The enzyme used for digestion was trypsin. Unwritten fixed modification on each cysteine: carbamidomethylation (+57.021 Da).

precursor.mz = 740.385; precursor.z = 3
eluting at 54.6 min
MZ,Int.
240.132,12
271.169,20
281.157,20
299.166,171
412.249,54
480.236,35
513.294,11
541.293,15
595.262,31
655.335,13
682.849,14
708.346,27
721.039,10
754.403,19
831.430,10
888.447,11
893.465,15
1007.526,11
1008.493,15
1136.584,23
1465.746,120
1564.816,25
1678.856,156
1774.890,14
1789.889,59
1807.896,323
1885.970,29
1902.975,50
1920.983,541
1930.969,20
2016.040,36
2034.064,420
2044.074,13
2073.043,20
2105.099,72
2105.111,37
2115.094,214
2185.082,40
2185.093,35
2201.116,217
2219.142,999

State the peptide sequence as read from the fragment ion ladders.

The precursor has m/z 740.385 and charge 3+, which gives a neutral mass of 2218.133 Da.

Series: y; read from: C-terminus; start: water plus a proton (19.018):
y 480.236: +461.218 = an unassigned stretch
y 595.262: +115.026 = D
y 708.346: +113.084 = L/I
y 893.465: +185.119 = a gap (could be G + K, in either order)
y 1008.493: +115.028 = D
y 1136.584: +128.091 = K
y 1465.746: +329.162 = an unassigned stretch
y 1564.816: +99.070 = V
y 1678.856: +114.040 = N
y 1807.896: +129.040 = E
y 1920.983: +113.087 = L/I
y 2034.064: +113.081 = L/I
y 2105.111: +71.047 = A
The last y ion falls 114.03 short of MH+, which corresponds to N

b series read N-terminus first; origin at a proton (1.007):
b 299.166: +298.159 = an unassigned stretch
b 412.249: +113.083 = L/I
b 541.293: +129.044 = E
b 655.335: +114.042 = N
b 754.403: +99.068 = V
b 2073.043: +1318.640 = an unassigned stretch
Gap from the last b ion to MH+ - H2O: 128.09 = K

Given the precursor mass, the b ion at 2073.043 and the y ion at 480.236 break bonds that are 333.13 apart: a gap (could be F + W, or M(+15.99) + W, in either order)

The steps fix NALLENV[329.162 Da]KD[185.119 Da]LD[333.13 Da]K, where a mass stands for residues that they leave open. Leu and Ile weigh the same, so both are written L.

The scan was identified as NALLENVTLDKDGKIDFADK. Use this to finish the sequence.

329.162 Da is TLD, whose residues add up to 329.159.
185.119 Da is GK, whose residues add up to 185.116.
333.13 Da is FAD, whose residues add up to 333.132.
Its calculated mass is 2218.148 Da, and the precursor gives 2218.133.

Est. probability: 0.99
Peaks accounted for:
* 281.157 = b3-H2O
* 299.166 = b3
* 412.249 = b4
* 480.236 = y4
* 541.293 = b5
* 595.262 = y5
* 655.335 = b6
* 682.849 = y12^2
* 708.346 = y6
* 754.403 = b7
* 831.430 = y15-NH3^2
* 893.465 = y8
* 1008.493 = y9
* 1136.584 = y10
* 1465.746 = y13
* 1564.816 = y14
* 1678.856 = y15
* 1789.889 = y16-H2O
* 1807.896 = y16
* 1902.975 = y17-H2O
* 1920.983 = y17
* 2016.040 = y18-H2O
* 2034.064 = y18
* 2073.043 = b19
* 2105.111 = y19
* 2219.142 = precursor